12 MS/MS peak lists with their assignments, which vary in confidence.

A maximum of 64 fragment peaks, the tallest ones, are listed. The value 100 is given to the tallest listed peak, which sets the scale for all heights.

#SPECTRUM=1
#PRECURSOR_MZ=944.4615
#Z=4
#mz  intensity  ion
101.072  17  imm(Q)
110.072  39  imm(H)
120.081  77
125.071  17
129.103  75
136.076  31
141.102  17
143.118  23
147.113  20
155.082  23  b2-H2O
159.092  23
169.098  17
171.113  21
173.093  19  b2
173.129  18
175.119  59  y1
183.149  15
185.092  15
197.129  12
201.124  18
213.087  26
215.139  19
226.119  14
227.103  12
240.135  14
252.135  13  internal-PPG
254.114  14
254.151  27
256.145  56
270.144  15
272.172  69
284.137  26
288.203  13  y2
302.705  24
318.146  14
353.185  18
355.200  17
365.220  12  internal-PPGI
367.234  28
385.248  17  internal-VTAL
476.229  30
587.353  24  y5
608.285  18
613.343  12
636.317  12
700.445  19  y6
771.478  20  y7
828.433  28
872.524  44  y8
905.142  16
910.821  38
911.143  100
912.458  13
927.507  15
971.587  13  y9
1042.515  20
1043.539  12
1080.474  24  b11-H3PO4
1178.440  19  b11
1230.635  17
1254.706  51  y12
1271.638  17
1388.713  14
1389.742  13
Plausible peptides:
* TASNS(ph)VDHASQPPGIASSSAVSSLSTPDAVTALAEVLR via the M+1 peak, probability 45%
* TASNSVDHAS(ph)QPPGIASSSAVSSLSTPDAVTALAEVLR via the M+1 peak, probability 20%
* TAS(ph)NSVDHASQPPGIASSSAVSSLSTPDAVTALAEVLR via the M+1 peak, probability 20%
These differ only in where the modification sits.

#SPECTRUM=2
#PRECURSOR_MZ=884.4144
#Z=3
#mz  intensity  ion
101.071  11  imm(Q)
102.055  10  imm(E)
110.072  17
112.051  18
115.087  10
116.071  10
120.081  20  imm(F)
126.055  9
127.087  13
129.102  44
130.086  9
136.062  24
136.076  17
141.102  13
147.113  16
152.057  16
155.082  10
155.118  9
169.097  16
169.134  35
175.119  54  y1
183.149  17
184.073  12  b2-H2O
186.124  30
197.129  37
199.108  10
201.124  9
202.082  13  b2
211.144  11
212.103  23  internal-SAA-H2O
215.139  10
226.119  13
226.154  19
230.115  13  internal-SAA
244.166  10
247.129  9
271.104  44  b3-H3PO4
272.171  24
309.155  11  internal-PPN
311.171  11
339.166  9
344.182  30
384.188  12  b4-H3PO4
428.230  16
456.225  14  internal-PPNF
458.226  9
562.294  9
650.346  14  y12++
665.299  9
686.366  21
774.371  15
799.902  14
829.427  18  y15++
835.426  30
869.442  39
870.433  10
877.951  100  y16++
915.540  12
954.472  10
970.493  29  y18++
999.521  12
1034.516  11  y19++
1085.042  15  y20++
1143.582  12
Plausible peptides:
* SNS(ph)ITQGQPPNFPGTSAAINEQRR via the M+1 peak, probability 65%
* S(ph)NSITQGQPPNFPGTSAAINEQRR via the M+1 peak, probability 25%
These differ only in where the modification sits.

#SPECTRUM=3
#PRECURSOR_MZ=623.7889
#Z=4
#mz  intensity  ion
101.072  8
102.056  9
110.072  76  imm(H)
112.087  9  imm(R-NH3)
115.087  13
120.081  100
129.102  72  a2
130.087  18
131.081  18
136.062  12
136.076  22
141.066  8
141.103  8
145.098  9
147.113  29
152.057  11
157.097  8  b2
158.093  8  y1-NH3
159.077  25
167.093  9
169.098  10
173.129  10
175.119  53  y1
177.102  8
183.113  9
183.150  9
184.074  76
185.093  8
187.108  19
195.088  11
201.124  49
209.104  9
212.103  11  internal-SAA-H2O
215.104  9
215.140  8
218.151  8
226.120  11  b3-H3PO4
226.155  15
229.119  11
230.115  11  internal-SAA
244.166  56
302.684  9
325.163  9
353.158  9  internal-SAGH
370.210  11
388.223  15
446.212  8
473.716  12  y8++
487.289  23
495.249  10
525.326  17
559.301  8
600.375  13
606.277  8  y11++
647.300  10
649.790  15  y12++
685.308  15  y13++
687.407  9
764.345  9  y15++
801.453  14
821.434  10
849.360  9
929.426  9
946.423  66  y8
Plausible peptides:
* VGS(ph)PSLLSAASAASAGHPSHSTMMR via the M+2 peak, probability 60%
* VGSPSLLS(ph)AASAASAGHPSHSTMMR via the M+2 peak, probability 15%
* VGSPS(ph)LLSAASAASAGHPSHSTMMR via the M+2 peak, probability 10%
These differ only in where the modification sits.

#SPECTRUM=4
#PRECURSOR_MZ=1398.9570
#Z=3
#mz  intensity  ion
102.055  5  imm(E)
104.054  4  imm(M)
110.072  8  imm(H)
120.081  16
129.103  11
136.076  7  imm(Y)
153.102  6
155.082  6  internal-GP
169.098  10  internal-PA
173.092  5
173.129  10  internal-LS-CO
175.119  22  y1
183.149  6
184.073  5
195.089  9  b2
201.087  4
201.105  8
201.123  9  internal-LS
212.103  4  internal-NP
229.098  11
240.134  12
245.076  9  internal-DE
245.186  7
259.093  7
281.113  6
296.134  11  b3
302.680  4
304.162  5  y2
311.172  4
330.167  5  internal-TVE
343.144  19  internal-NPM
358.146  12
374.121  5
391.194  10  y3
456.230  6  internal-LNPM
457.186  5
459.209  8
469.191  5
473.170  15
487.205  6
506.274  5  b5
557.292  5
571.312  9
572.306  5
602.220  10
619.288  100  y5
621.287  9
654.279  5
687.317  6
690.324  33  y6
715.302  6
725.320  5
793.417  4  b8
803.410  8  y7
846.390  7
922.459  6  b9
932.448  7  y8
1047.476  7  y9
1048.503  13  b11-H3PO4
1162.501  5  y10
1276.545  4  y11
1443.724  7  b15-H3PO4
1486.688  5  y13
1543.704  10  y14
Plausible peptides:
* HGTPLSTVEGS(ph)PALNPMN(deam)ISMGQSYGPLNDDELAPMSER via the M+1 peak, probability 40%
* HGTPLSTVEGS(ph)PALNPMNISMGQSYGPLNDDELAPMSER via the M+2 peak, probability 30%
* HGTPLSTVEGS(ph)PALNPMNISMGQ(deam)SYGPLNDDELAPMSER via the M+1 peak, probability 10%
* HGTPLSTVEGS(ph)PALN(deam)PMNISMGQSYGPLNDDELAPMSER via the M+1 peak, probability 5%
Deamidation and a 13C precursor both add about 1 Da.

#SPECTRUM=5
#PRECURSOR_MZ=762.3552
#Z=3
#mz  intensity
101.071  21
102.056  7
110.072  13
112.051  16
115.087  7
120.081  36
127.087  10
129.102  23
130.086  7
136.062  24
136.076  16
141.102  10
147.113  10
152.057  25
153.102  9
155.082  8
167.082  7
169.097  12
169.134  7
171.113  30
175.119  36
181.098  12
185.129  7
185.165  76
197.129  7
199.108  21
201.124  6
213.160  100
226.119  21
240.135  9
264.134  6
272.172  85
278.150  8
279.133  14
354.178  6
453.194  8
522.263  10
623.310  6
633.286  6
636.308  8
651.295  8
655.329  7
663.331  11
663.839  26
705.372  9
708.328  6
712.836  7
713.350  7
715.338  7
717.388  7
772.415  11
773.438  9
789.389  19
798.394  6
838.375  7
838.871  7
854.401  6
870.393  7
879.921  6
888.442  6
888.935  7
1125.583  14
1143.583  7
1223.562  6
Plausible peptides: unidentified

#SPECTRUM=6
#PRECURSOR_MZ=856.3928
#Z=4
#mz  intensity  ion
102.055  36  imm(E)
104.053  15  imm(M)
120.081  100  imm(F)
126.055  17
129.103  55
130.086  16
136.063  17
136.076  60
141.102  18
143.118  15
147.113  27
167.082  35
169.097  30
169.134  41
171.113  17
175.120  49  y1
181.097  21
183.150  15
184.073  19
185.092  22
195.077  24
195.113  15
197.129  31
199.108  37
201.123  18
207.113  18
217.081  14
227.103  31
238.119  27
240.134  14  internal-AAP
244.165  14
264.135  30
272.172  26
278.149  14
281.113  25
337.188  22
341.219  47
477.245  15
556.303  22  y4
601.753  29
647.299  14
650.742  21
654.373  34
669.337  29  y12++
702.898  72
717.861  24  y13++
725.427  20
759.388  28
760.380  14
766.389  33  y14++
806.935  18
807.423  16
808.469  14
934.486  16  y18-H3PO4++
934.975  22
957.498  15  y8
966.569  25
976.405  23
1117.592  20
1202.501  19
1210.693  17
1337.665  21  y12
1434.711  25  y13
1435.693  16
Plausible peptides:
* MMSQSSEASTSSVAAPVAS(ph)PPPPADVSTNPFHR via the M+2 peak, probability 40%

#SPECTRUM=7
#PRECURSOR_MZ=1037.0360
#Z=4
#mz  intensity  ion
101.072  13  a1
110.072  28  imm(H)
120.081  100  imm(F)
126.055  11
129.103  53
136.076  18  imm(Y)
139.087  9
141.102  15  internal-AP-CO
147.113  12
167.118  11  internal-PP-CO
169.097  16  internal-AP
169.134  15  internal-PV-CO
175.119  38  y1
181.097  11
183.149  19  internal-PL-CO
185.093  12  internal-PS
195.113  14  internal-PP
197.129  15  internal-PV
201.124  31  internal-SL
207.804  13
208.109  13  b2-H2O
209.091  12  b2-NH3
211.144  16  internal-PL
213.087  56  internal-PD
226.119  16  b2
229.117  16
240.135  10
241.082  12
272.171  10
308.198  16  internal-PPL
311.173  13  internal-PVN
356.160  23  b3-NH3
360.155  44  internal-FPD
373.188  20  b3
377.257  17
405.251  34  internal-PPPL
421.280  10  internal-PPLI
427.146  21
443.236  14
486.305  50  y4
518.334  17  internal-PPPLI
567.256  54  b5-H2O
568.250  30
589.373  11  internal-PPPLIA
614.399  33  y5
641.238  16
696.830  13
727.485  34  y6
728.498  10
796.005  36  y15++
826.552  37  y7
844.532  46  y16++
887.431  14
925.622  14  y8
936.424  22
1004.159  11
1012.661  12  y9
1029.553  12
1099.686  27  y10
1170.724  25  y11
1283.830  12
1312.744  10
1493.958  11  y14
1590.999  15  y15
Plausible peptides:
* QPFPDPPSAQYSLVDHQS(ph)PVNAPPPLIASSVVLKPITR via the M+2 peak, probability 40%
* QPFPDPPSAQYS(ph)LVDHQSPVNAPPPLIASSVVLKPITR via the M+2 peak, probability 15%
* QPFPDPPS(ph)AQYSLVDHQSPVNAPPPLIASSVVLKPITR via the M+2 peak, probability 15%
* QPFPDPPSAQYS(ph)LVDHQSPVN(deam)APPPLIASSVVLKPITR via the M+1 peak, probability 10%

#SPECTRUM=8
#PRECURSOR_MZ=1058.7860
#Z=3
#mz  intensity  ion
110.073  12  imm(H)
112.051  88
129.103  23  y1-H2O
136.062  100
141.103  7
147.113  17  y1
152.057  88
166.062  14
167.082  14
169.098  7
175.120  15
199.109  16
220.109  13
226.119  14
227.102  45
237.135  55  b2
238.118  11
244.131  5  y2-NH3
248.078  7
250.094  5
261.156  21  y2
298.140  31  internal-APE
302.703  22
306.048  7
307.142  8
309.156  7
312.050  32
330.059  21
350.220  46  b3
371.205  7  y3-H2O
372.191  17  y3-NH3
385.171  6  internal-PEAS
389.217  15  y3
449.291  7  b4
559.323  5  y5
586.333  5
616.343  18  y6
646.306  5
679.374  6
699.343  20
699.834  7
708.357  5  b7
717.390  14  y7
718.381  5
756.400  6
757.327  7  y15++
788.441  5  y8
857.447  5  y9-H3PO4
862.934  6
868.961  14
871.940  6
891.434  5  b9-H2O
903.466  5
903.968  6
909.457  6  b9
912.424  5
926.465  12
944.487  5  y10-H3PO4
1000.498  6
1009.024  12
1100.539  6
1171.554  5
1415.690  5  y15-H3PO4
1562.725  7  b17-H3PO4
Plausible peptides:
* VHLVGDSNSNSGSAS(ph)PAPEASSSS(ph)ATGGIQNK via the M+1 peak, probability 30%
* VHLVGDSNSNSGSAS(ph)PAPEASSS(ph)SATGGIQNK via the M+1 peak, probability 10%
* VHLVGDSNSNSGSAS(ph)PAPEAS(ph)SSSATGGIQNK via the M+1 peak, probability 10%
* VHLVGDSNSNSGSAS(ph)PAPEASS(ph)SSATGGIQNK via the M+1 peak, probability 5%
These differ only in where the modification sits.

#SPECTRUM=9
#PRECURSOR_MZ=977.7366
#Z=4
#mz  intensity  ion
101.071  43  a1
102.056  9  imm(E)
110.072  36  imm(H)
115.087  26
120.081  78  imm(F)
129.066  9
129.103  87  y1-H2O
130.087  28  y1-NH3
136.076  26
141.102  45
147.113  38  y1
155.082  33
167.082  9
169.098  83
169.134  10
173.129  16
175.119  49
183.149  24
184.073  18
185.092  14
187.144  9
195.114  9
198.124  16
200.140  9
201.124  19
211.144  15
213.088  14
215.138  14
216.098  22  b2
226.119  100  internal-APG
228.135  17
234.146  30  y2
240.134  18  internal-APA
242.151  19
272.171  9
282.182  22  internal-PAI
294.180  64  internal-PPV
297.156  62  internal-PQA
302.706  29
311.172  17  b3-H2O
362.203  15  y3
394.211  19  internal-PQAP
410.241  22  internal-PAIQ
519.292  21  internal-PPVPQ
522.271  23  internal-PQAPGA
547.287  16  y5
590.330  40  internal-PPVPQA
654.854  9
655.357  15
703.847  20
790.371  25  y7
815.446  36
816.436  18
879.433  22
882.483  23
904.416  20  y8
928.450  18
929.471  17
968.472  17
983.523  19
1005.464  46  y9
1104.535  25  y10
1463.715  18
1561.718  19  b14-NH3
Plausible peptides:
* QSIFGS(ph)HDKNLTGIPPVPQAPGAPAIQVTNNENAQSK via the M+2 peak, probability 45%
* QSIFGSHDKNLT(ph)GIPPVPQAPGAPAIQVTNNENAQSK via the M+2 peak, probability 30%
* QS(ph)IFGSHDKNLTGIPPVPQAPGAPAIQVTNNENAQSK via the M+2 peak, probability 10%
These differ only in where the modification sits.

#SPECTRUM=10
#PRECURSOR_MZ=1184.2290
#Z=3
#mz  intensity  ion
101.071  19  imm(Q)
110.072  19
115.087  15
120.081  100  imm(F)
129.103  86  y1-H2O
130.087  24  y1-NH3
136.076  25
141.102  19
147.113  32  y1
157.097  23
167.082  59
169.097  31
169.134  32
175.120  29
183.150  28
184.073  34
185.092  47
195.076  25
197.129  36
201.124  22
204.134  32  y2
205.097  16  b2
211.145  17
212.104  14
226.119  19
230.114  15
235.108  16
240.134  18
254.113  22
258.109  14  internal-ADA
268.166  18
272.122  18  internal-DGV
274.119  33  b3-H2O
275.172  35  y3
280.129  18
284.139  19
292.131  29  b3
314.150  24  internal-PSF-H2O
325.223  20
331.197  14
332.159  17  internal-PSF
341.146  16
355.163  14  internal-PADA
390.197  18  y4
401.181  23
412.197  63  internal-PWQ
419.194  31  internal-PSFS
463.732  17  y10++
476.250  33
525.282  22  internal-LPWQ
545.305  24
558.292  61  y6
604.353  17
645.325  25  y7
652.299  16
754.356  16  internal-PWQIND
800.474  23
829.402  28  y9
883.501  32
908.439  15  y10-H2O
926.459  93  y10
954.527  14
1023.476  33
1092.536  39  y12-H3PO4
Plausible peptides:
* GFSLPWQINDGVLGVPSFSPSSSPS(ph)PPSSPADAGK via the M+1 peak, probability 70%
* GFSLPWQINDGVLGVPSFSPSSS(ph)PSPPSSPADAGK via the M+1 peak, probability 10%
These differ only in where the modification sits.

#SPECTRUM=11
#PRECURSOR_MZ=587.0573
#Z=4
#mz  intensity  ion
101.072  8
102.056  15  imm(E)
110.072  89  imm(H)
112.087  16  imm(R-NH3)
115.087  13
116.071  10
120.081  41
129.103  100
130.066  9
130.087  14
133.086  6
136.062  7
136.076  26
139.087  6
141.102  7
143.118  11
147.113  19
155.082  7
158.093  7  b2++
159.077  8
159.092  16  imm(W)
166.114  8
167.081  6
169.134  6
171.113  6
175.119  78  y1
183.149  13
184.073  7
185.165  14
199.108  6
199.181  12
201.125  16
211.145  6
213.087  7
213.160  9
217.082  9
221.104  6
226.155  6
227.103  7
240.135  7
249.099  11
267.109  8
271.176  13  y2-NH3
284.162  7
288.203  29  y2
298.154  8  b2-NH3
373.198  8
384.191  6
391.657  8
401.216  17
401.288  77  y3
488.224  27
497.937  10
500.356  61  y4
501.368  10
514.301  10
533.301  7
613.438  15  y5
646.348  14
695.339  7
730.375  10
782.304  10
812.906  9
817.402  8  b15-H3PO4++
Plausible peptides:
* KWSEIS(ph)PHKVTDAGDLVILR via the M+1 peak, probability 70%
* KWS(ph)EISPHKVTDAGDLVILR via the M+1 peak, probability 10%
* KWSEISPHKVT(ph)DAGDLVILR via the M+1 peak, probability 10%
These differ only in where the modification sits.

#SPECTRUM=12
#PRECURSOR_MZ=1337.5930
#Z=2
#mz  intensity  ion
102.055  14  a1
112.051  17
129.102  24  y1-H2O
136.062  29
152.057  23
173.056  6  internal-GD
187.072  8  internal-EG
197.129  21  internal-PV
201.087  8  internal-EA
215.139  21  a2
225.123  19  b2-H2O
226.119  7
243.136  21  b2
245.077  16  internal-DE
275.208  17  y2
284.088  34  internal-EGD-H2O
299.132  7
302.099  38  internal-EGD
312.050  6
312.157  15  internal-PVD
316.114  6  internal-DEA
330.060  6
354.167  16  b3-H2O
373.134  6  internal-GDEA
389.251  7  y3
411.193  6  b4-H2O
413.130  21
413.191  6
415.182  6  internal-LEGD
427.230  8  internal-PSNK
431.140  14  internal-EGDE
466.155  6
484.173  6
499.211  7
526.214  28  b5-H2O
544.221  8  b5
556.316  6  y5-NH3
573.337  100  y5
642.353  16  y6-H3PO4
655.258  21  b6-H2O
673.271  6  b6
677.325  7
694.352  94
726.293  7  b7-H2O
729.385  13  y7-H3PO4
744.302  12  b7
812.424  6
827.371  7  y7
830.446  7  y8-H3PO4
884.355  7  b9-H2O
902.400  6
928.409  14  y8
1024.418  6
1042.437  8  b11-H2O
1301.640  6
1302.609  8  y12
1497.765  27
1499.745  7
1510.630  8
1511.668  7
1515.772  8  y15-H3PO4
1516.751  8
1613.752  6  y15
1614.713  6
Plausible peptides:
* ELEGDEAGTGTPVDTSSVTSS(ph)PSNKK via the M+1 peak, probability 90%
Share of listed intensity explained: 65%
Bonds covered: 11 of 25

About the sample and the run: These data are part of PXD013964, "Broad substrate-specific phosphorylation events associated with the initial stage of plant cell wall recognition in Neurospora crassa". Sample origin: Neurospora crassa. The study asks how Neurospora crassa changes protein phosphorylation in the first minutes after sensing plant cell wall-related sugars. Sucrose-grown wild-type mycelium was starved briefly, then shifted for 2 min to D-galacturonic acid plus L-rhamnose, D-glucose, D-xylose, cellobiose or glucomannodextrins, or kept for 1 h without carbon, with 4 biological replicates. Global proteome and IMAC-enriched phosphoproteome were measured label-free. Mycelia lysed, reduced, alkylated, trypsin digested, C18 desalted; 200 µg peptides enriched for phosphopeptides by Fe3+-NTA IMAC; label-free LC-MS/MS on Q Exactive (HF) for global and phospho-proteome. Enzymatic digestion was performed using trypsin.